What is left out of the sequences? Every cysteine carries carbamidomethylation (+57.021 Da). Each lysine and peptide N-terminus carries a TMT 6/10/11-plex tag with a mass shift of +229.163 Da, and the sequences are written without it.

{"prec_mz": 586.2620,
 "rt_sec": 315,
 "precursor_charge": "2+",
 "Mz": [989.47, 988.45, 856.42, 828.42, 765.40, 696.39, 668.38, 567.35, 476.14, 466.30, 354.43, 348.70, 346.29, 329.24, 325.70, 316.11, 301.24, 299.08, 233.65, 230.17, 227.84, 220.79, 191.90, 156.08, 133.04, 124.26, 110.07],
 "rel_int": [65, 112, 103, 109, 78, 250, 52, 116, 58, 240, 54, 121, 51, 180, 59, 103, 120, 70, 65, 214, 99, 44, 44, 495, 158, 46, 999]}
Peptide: VHTECCH
Reliability: 99%
Modified residues: only the fixed ones; Bonds covered: 6 of 6; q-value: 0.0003; Protein match: Albumin (ALB, P02768); Protein positions: 265-271; Protein's organism: Homo sapiens; Neutral mass: 1170.509 Da; Order taken from the database: none
What each peak is: {"110.07": "immonium H", "133.04": "immonium C(cam)", "156.08": "y1", "230.17": "whole tag", "301.24": "a1", "316.11": "y2", "329.24": "b1", "348.70": "b4++", "466.30": "b2", "476.14": "y3", "567.35": "b3", "696.39": "b4", "828.42": "a5", "856.42": "b5"}

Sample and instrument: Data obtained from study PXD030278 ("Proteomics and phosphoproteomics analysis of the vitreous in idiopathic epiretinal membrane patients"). Source species: Homo sapiens. Sample conditions: material: vitreous humor. The protein sample was treated with trypsin for digestion. These are HCD spectra acquired on Orbitrap Exploris 480.